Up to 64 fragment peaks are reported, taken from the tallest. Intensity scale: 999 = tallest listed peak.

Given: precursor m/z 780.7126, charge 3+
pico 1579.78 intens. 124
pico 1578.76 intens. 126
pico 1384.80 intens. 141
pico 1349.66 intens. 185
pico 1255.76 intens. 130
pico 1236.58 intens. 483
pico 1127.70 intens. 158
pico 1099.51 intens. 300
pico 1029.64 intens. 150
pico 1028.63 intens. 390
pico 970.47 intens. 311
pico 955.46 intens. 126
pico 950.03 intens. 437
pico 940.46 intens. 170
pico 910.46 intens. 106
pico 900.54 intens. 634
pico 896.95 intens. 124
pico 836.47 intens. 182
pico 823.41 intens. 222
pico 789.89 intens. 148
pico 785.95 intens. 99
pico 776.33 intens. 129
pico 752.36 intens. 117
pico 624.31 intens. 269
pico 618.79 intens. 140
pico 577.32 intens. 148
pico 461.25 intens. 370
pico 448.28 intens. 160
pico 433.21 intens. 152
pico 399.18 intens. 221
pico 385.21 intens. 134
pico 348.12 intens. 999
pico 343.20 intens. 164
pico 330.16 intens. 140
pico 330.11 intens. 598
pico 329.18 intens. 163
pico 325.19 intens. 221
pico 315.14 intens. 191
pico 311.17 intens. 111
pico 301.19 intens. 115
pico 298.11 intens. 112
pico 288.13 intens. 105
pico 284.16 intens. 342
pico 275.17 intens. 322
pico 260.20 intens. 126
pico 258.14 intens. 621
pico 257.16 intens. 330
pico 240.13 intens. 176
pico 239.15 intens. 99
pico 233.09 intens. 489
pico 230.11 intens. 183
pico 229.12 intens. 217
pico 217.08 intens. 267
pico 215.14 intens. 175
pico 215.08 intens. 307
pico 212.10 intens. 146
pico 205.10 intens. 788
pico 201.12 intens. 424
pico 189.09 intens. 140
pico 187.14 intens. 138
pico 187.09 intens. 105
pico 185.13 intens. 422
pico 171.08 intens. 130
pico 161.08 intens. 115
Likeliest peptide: MTDLSTLTQLHEFAQYWQK - secure
Mods: none
Elemental formula: C106H158N26O32S
Monoisotopic mass: 2339.1256 Da
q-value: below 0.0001
From protein: Peptide deformylase (def, A0A0K2GCZ5)
Precursor neutral mass: 2339.116 Da
Residues whose order the peaks leave open: M1-T2, T6-L7, T8-Q9, Q18-K19
Annotated peaks:
b3 348.12
a2 205.10
y2-NH3 258.14
b3-H2O 330.11
b2 233.09
y9 1236.58
internal LS 201.12
y3 461.25
y2-H2O 257.16
y2 275.17
y7 970.47
b2-H2O 215.08
y8 1099.51
y4 624.31
internal TD 217.08
y6 823.41
internal DL 229.12
internal WQ 315.14
y10 1349.66
internal TQ 230.11
internal TL 215.14
y15++ 940.46
y12++ 789.89
internal TQ-H2O 212.10
internal ST 189.09
y9++ 618.79
internal TDL 330.16
internal TL-CO 187.14
internal ST-H2O 171.08
y12 1578.76
y14++ 896.95
y5 752.36
Likely co-fragmented peptide: LATGVGGLTWEQVKPLIESTLK, charge 3, m/z 780.77; its peaks: b2 185.13, y2 260.20, b4 343.20, y4 448.28, y5 577.32, y8 900.54, y9 1028.63, y10 1127.70, y11 1255.76, y12 1384.80

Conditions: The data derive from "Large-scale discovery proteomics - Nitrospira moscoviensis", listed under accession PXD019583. organism=Nitrospira moscoviensis. The sample: run type: fraction series; strain: M-1; genome: NZ_CP011801.1; material: cells; medium: NOB mineral salts medium with nitrite; setting: membrane bioreactor, steady state; extract: soluble protein fraction, high pH reversed-phase fractionated; fraction: high pH fraction 8. Protein cleavage by trypsin. Spectra were acquired on Q Exactive.